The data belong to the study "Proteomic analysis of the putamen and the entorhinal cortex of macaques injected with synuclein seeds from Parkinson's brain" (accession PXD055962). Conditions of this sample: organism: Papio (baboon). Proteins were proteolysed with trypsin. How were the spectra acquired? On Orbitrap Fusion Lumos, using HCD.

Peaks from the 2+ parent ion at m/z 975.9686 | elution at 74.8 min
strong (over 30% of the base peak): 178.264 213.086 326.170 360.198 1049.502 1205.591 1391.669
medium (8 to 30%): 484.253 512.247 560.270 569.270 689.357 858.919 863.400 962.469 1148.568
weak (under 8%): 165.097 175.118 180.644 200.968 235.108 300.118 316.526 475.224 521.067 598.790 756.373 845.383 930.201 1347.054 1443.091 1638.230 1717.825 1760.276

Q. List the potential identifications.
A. FSPDLWGVSVC[Propionamide]TIDGQR - 90%

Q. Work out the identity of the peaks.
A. 1205.591 [y11] | 1049.502 [y9] | 360.198 [y3] | 1391.669 [y12] | 213.086 [int PD] | 326.170 [int PDL] | 1148.568 [y10] | 863.400 [y7] | 962.469 [y8] | 689.357 [y6] | 560.270 [b5] | 858.919 [y15^2] | 569.270 [int PDLWG] | 512.247 [int PDLW] | 175.118 [y1] | 300.118 [int SPD] | 475.224 [y4] | 235.108 [b2] | 845.383 [y7-H2O]

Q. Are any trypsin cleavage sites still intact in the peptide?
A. There are none.

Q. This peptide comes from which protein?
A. glutaminase (GLS, A0A096NG62, Papio anubis), residues 256 to 272.

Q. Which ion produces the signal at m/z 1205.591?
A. m/z 1205.591 corresponds to y11, i.e. the last 11 residues (GVSVCTIDGQR), charge 1+.